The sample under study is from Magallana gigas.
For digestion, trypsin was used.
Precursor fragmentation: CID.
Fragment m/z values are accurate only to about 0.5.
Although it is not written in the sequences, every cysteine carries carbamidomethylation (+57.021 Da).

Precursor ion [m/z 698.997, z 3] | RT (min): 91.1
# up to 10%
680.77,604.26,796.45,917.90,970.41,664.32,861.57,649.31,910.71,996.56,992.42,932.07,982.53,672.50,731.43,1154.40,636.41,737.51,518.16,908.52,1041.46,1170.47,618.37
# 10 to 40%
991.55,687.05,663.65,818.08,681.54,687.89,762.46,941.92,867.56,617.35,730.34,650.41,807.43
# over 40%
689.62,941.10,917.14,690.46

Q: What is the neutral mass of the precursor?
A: (m/z − 1.00728) × 3 = 2093.969 Da.

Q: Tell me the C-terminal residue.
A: K (lysine).

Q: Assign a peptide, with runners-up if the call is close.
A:
1. ITDLEHFQEGECYVVAGK, probability 0.99

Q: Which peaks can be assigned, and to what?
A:
* 941.10 = y16++
* 991.55 = y17++
* 818.08 = y14-H2O++
* 762.46 = y13++
* 730.34 = b12++
* 650.41 = b11++
* 796.45 = y7
* 861.57 = b14++
* 932.07 = y16-H2O++
* 982.53 = y9
* 636.41 = y6
* 908.52 = y8-NH3
* 1170.47 = b10

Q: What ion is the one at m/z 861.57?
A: The identity of the m/z 861.57 peak is b14++: the first 14 residues (ITDLEHFQEGECYV), charge 2+.

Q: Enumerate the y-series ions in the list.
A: y6, y7, y9, y13, y16 and y17.